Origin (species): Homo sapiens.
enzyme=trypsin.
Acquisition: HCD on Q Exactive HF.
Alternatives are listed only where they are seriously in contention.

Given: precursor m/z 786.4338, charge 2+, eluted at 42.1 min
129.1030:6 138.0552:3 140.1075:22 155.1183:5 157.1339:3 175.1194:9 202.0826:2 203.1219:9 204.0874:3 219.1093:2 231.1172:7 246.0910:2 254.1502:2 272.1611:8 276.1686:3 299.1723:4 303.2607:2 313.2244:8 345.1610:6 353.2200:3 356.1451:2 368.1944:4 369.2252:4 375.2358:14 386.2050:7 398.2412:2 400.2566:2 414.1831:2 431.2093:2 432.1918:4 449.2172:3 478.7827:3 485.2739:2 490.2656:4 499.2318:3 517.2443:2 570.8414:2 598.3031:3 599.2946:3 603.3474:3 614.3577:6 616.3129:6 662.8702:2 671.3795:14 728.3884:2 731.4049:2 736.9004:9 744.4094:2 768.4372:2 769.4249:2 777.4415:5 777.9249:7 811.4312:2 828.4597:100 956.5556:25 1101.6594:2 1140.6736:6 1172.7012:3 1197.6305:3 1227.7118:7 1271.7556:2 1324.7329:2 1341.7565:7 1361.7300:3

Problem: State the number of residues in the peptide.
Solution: 13 residues long.

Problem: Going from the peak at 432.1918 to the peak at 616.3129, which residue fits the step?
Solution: The two peaks differ by 184.1211; this matches lysine (K) with propionylation, residue mass 184.1212.

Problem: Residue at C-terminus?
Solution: R, that is, arginine.

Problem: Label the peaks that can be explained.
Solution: 175.1194 is y1; 276.1686 is y2; 375.2358 is y3; 490.2656 is y4; 603.3474 is y5; 731.4049 is y6; 828.4597 is y7; 956.5556 is y8; 478.7827 is y8(2+); 1140.6736 is y9; 570.8414 is y9(2+); 1227.7118 is y10; 614.3577 is y10(2+); 1341.7565 is y11; 671.3795 is y11(2+); 736.9004 is y12(2+); 231.1172 is b2; 345.1610 is b3; 432.1918 is b4; 616.3129 is b5; 744.4094 is b6; 1197.6305 is b10; 811.4312 is y7-17; 1324.7329 is y11-17; 662.8702 is y11-17(2+); 728.3884 is y12-17(2+); 414.1831 is b4-18; 598.3031 is b5-18; 203.1219 is a2; 777.9249 is parent-17(2+); 202.0826 is internal-NS; 246.0910 is internal-MN; 254.1502 is internal-SK(prop)-18; 272.1611 is internal-SK(prop); 313.2244 is internal-K(prop)K; 368.1944 is internal-NSK(prop)-18; 386.2050 is internal-NSK(prop); 400.2566 is internal-SK(prop)K; 517.2443 is internal-MNSK(prop)

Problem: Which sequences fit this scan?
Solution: VMNSK(prop)KPQLDVTR (confidence 90%)

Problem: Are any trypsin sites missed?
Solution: There are none.

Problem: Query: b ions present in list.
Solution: b2, b3, b4, b5, b6 and b10.

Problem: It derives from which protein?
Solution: Ribosome biogenesis regulatory protein homolog (RRS1, Q15050), residues 274 to 286.

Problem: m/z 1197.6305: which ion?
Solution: Ion b10 is the peak at m/z 1197.6305: the first 10 residues (VMNSKKPQLD), charge 1+.